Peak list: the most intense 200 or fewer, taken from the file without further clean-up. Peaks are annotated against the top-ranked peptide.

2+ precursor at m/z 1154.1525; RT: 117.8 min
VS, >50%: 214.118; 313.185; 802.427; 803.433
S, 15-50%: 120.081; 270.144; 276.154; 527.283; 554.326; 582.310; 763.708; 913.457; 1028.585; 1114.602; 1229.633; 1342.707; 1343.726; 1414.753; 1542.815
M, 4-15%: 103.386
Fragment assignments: 276.154 -> y2 +KE, 802.427 -> y8, 1114.602 -> y11 +ALQ, 1229.633 -> y12 +D, 1342.707 -> y13 +L, 214.118 -> b2 +VN, 313.185 -> b3 +V, 554.326 -> b5 +LQ, 913.457 -> y9-NH3, 270.144 -> internal PAT, 527.283 -> internal PATSAV, 803.433 -> y8 isotope
Best candidate: VNVLQLNLALDALQPATSAVKE
Reliability: highly likely, 90%
Mods: none | Formula: C102H175N27O33 | Bond coverage: 8 of 21 | Observed mass: 2306.290 Da

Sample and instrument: The enzyme used for digestion was trypsin. MS instrument: Q Exactive HF.